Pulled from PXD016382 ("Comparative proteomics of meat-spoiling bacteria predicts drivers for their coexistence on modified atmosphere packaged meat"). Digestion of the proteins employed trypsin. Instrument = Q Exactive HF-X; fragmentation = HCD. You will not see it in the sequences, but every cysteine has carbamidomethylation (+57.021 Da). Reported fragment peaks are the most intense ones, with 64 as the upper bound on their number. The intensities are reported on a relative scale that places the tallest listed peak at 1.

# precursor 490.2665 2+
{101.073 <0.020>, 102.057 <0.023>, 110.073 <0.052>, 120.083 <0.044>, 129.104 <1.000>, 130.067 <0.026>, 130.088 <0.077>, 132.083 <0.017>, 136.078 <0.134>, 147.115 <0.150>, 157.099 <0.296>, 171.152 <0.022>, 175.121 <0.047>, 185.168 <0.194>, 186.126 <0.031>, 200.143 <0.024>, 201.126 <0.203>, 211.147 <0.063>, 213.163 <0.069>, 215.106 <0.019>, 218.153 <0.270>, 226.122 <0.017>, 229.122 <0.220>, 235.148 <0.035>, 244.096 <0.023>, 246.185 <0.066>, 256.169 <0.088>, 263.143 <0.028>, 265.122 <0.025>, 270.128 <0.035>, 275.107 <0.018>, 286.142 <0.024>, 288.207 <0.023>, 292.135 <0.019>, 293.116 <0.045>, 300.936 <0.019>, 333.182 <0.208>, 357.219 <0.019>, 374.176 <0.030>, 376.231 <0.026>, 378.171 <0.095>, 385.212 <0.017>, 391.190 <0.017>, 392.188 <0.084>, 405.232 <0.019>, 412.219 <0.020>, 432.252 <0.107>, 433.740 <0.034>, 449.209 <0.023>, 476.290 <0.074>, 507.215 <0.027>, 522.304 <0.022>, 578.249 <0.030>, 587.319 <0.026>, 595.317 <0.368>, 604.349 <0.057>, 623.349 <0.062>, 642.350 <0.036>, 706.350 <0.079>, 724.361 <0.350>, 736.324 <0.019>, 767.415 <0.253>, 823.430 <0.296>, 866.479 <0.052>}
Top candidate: GVVEYVDAK
Reliability: confident
Mods: none
Chemical formula: C44H70N10O15
Calculated monoisotopic mass: 978.5022 Da
Precursor mass error: +16.6 ppm
Share of listed intensity explained: 74%
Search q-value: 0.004
Precursor neutral mass: 978.518 Da
Specificity: one end was not made by the enzyme
Labelled peaks:
* 102.057 = imm E
* 129.104 = a(2)
* 130.088 = y(1)-17
* 136.078 = imm Y
* 147.115 = y(1)
* 157.099 = b(2)
* 200.143 = y(2)-18
* 201.126 = y(2)-17
* 215.106 = int(VD)
* 218.153 = y(2)
* 229.122 = int(VE)
* 235.148 = int(YV-28)
* 256.169 = b(3)
* 263.143 = int(YV)
* 265.122 = int(EY-28)
* 275.107 = int(EY-18)
* 286.142 = int(VDA)
* 293.116 = int(EY)
* 333.182 = y(3)
* 357.219 = a(4)
* 374.176 = int(VEY-18)
* 378.171 = int(YVD)
* 385.212 = b(4)
* 392.188 = int(VEY)
* 412.219 = y(7)^2
* 432.252 = y(4)
* 449.209 = int(YVDA)
* 507.215 = int(EYVD)
* 595.317 = y(5)
* 706.350 = y(6)-18
* 724.361 = y(6)
* 823.430 = y(7)